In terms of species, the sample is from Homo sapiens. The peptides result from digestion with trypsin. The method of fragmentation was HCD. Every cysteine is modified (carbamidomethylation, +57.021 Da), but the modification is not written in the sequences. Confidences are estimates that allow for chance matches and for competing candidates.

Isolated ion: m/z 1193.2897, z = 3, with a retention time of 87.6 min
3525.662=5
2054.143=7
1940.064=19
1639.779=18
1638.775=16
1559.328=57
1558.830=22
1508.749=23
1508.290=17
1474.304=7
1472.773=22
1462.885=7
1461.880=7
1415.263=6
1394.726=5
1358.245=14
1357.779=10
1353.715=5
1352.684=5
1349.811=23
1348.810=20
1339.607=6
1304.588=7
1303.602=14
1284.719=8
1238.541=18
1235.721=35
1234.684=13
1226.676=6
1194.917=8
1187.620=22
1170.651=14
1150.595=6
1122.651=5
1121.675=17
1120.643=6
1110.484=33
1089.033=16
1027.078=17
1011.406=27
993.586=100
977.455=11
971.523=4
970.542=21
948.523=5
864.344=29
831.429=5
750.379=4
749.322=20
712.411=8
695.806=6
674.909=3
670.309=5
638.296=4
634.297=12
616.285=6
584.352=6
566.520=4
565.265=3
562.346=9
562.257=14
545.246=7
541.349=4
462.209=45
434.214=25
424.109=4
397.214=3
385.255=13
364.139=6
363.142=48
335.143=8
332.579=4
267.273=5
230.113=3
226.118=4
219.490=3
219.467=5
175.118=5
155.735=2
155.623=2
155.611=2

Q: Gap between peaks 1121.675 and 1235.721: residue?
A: The interval measures 114.046 and matches asparagine (N), residue mass 114.043.

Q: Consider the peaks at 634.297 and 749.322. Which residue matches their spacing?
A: For a gap of 115.025, the match is aspartate (D), with residue mass 115.027.

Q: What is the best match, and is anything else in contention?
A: [-17.0265]-QNHVTADDFVQTSVIGSNGYILNKPALQAQPLR (prob. 99%)

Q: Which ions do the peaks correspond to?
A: [(175.118, "y1"), (385.255, "y3"), (584.352, "y5"), (712.411, "y6"), (993.586, "y9"), (1121.675, "y10"), (1235.721, "y11"), (1348.810, "y12"), (674.909, "y12++"), (1461.880, "y13"), (1940.064, "y18"), (970.542, "y18++"), (1027.078, "y19++"), (1170.651, "y22++"), (1234.684, "y23++"), (1415.263, "y26++"), (1472.773, "y27++"), (1508.290, "y28++"), (1558.830, "y29++"), (363.142, "b3"), (462.209, "b4"), (634.297, "b6"), (749.322, "b7"), (864.344, "b8"), (1011.406, "b9"), (1110.484, "b10"), (1238.541, "b11"), (1339.607, "b12"), (670.309, "b12++"), (1638.775, "b15"), (977.455, "b19++"), (545.246, "b5-H2O"), (616.285, "b6-H2O"), (335.143, "a3"), (434.214, "a4"), (1187.620, "prec-NH3+++"), (226.118, "internal QP"), (230.113, "internal QT"), (1349.811, "y12 13C"), (1462.885, "y13 13C"), (1559.328, "y29++ 13C"), (1639.779, "b15 13C")]

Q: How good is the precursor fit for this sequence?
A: The error is +4.1 ppm, given a calculated m/z of 1193.2848.

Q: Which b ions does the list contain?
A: b3, b4, b6, b7, b8, b9, b10, b11, b12, b15 and b19.

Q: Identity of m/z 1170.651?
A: m/z 1170.651 is y22++: the last 22 residues (TSVIGSNGYILNKPALQAQPLR), charge 2+.

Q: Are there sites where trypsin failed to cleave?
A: No missed cleavages.